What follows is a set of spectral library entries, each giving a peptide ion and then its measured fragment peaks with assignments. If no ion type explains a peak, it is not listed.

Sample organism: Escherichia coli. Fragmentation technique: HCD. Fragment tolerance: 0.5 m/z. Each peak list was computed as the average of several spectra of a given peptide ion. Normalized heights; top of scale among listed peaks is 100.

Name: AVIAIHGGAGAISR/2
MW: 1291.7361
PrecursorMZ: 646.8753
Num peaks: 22
284.17 34 b3
355.26 51 b4
356.15 7 b4 iso1
413.38 71 y9²⁺
468.34 7 b5
469.81 14 y10²⁺
503.30 6 y5
505.53 25 y11²⁺
562.05 31 y12²⁺
577.50 6 a6
605.40 8 b6
631.40 18 y7
638.15 18 precursor-H2O²⁺
688.41 83 y8
689.40 22 y8 iso1
825.48 100 y9
826.47 30 y9 iso1
938.48 42 y10
939.57 9 y10 iso1
1009.57 33 y11
1010.59 11 y11 iso1
1122.57 9 y12
Reliability: secure